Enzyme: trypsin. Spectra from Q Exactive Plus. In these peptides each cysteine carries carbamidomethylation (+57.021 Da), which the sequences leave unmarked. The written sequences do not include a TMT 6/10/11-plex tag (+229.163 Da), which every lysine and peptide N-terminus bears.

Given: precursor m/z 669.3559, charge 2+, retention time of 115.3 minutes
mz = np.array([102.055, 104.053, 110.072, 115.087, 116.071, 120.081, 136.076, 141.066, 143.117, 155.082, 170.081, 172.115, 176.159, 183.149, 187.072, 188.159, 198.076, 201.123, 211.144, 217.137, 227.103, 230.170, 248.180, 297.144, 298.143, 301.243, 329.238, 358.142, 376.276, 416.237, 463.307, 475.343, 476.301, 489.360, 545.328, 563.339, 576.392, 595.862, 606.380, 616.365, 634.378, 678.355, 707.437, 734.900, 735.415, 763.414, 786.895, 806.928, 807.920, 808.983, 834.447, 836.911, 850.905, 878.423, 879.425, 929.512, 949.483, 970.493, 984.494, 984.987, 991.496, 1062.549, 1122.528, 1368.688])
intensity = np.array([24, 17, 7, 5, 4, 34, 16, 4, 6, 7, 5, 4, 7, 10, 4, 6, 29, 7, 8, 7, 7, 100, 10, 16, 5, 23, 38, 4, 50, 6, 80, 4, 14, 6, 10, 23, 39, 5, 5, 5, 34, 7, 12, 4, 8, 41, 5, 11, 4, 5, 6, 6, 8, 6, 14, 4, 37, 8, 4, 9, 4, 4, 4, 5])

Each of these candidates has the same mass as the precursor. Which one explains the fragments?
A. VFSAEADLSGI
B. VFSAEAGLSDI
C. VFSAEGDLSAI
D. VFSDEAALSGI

Option: A; peptide: VFSAEADLSGI. Ion matches (b and y): 8 for A, 6 for B, 5 for C and 6 for D.

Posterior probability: 0.90
Explained peaks: 102.055 -> immonium E; 120.081 -> immonium F; 230.170 -> intact tag; 301.243 -> a1; 329.238 -> b1; 476.301 -> b2; 545.328 -> b3-18; 563.339 -> b3; 606.380 -> a4; 616.365 -> b4-18; 634.378 -> b4; 763.414 -> b5; 834.447 -> b6; 949.483 -> b7; 1062.549 -> b8